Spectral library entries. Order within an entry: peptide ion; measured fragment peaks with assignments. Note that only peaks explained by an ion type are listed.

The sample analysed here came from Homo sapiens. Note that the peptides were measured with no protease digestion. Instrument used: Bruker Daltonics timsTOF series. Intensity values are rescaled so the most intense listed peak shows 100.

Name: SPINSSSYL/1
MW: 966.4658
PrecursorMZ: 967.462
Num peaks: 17
298.171 21 b3
325.188 30 internal PIN
395.185 22 b4-NH3
412.213 73 b4
481.240 34 b5-H2O
482.210 17 b5-NH3
499.246 77 b5
568.263 64 b6-H2O
586.277 23 b6
655.296 100 b7-H2O
670.302 42 y6
673.312 24 b7
808.373 32 a8
818.369 59 b8-H2O
836.373 70 b8
880.437 20 y8
950.456 66 precursor-NH3
Match probability: 0.99

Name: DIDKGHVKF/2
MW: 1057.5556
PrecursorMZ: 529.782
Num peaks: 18
201.122 3 a2
277.146 2 y2-NH3
294.168 6 y5^2
344.144 3 b3
393.244 4 y3
415.725 2 y7^2
587.324 18 y5
638.318 18 a6
648.316 4 b6-H2O
666.320 52 b6
715.418 18 y6
737.388 35 a7
747.375 7 b7-H2O
765.385 55 b7
830.445 61 y7
893.476 33 b8
943.543 12 y8
1058.552 100 precursor
Match probability: 0.99